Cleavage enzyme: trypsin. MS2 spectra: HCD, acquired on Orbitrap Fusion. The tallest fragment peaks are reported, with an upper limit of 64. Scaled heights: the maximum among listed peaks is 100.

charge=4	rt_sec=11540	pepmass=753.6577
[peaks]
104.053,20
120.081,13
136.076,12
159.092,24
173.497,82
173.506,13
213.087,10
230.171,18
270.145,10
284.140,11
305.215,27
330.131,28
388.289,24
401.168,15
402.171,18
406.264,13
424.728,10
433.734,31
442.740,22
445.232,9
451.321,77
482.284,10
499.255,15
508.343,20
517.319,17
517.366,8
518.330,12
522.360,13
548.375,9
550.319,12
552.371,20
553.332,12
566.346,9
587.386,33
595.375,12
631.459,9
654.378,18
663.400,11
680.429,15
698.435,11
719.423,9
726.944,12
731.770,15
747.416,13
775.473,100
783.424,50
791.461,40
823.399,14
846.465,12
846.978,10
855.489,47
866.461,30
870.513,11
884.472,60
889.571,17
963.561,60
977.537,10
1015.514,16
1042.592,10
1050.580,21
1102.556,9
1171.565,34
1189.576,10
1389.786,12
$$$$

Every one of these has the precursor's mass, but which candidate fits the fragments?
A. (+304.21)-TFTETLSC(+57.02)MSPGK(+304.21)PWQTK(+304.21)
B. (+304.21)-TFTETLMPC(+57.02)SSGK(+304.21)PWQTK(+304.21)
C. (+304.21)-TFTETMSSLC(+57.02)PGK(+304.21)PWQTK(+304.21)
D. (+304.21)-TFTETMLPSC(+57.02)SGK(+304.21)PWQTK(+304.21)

(+304.21)-TFTETMSSLC(+57.02)PGK(+304.21)PWQTK(+304.21), choice C.

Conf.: 99%
Matched peaks:
* 104.053 = Imm-M
* 120.081 = Imm-F
* 159.092 = Imm-W
* 284.140 = int PW
* 305.215 = tag ion
* 406.264 = b1+
* 451.321 = y1+
* 482.284 = y5++
* 517.319 = y8+++
* 552.371 = y2+
* 553.332 = b2+
* 587.386 = int PGK(+304.21)
* 654.378 = b3+
* 663.400 = y3-NH3+
* 680.429 = y3+
* 698.435 = y6++
* 726.944 = y7++
* 747.416 = int C(+57.02)PGK(+304.21)
* 775.473 = y8++
* 783.424 = b4+
* 846.978 = y9-NH3++
* 855.489 = y9++
* 866.461 = b5-H2O+
* 870.513 = int PGK(+304.21)PW
* 884.472 = b5+
* 963.561 = y5+
* 1015.514 = b6+
* 1171.565 = b8-H2O+
* 1189.576 = b8+